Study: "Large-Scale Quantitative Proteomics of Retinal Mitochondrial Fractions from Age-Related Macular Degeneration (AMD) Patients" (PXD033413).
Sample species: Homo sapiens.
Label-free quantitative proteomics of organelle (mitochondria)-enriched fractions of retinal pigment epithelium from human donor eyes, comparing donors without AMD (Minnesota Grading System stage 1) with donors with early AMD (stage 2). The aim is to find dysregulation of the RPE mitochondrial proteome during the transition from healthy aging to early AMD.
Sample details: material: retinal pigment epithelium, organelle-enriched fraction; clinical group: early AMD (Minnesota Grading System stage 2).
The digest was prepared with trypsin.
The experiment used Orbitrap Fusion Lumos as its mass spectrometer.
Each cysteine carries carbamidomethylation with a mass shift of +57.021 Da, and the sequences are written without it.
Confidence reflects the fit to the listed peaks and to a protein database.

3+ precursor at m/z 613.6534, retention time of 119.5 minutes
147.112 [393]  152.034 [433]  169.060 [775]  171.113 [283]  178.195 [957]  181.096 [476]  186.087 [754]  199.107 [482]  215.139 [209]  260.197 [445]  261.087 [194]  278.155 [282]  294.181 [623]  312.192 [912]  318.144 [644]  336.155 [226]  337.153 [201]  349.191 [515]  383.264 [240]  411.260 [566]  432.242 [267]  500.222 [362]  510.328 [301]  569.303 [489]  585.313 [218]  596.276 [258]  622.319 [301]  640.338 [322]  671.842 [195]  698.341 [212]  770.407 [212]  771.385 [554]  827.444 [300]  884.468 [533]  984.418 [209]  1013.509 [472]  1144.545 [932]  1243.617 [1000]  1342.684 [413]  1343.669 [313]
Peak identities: 147.112 [y1], 169.060 [b2-NH3], 171.113 [PT-CO internal], 181.096 [PT-H2O internal], 186.087 [b2], 199.107 [PT internal], 215.139 [TL internal], 260.197 [y2], 294.181 [PTL-H2O internal], 312.192 [PTL internal], 411.260 [PTLV internal], 432.242 [y4], 510.328 [PTLVV internal], 569.303 [y5], 622.319 [y11(2+)], 640.338 [y6], 671.842 [y12(2+)], 770.407 [y14-NH3(2+)], 771.385 [y7], 827.444 [y15(2+)], 884.468 [y8], 1013.509 [y9], 1144.545 [y10], 1243.617 [y11], 1342.684 [y12]
Hits: {"GQPTLVVMELMAHGDLK": 0.99}
Elemental formula: C80H135N21O24S2
Error: -2.5 ppm
Explained intensity: 70%
Backbone bonds with an ion: 12 of 16
Precursor neutral mass: 1837.938 Da